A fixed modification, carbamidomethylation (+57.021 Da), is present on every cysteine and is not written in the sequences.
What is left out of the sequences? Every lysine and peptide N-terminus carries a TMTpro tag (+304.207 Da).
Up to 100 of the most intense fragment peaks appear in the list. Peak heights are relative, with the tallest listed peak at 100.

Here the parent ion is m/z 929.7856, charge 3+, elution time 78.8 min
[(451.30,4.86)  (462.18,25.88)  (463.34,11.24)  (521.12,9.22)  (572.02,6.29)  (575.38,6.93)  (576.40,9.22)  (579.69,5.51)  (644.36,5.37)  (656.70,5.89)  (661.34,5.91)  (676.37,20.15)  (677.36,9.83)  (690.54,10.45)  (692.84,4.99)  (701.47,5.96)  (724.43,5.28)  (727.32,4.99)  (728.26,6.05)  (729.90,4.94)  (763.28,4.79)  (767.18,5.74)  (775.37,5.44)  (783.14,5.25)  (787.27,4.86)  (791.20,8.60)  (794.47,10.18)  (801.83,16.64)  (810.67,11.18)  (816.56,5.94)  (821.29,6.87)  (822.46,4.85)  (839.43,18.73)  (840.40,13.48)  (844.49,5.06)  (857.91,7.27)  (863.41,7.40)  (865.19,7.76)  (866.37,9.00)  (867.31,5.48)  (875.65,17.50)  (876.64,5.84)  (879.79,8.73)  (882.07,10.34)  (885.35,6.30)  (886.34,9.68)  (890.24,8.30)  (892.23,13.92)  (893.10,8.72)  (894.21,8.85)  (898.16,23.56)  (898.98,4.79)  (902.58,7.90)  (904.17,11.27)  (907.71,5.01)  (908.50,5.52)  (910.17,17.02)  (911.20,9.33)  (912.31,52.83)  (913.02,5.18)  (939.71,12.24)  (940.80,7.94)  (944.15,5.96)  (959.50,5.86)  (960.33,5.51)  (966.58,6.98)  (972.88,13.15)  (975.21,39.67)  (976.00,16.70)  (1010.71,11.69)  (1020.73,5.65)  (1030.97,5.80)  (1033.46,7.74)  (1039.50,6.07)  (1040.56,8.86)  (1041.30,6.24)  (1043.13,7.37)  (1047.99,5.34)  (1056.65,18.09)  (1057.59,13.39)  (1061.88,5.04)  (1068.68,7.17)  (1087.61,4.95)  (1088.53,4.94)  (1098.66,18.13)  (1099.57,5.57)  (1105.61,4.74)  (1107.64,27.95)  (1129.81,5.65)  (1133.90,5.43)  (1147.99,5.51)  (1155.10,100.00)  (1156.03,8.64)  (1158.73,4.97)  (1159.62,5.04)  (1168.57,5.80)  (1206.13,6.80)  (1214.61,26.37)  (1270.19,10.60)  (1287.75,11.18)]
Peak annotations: y4+ at 462.18, y5+ at 575.38, y6+ at 676.37, y7+ at 839.43, y9+ at 1039.50, y10+ at 1168.57, b3+ at 576.40, b4+ at 690.54, b7+ at 959.50, b8+ at 1087.61, b9+ at 1158.73, b10+ at 1287.75, b13++ at 810.67, b15++ at 939.71, b16++ at 975.21, b17++ at 1056.65, y6+ isotope at 677.36
Top candidate: ALSNPTAQAECTAEEAYTLTEGR
Chance of being right: 99%
Alternative assignments: none
Modified residues: only the fixed ones
Elemental formula: C110[13C]7H188N30[15N]2O44S
Bonds covered: 13 of 22
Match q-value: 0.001
From protein: NAD-dependent malic enzyme, mitochondrial (ME2, P23368)
Residues: 418-440
Taxon: Homo sapiens
Precursor neutral mass: 2786.335 Da
Peptide ends: one end was not made by the enzyme
Residues whose order the peaks leave open: A1-S3, P5-A7, C11-A13, T20-R23

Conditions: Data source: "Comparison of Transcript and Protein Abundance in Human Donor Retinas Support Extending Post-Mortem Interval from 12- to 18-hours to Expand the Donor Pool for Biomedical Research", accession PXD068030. Organism: Homo sapiens. The sample: material: retina (macular punch inferior to fovea); mixed in multiplex: post-mortem interval 12 h and 18 h, 7 donors; fraction: high pH fraction 17% acetonitrile. Peptides were generated by digestion with trypsin. MS/MS on Orbitrap Eclipse, fragmentation by CID. Low-resolution MS/MS; allow 0.5 m/z on fragment masses.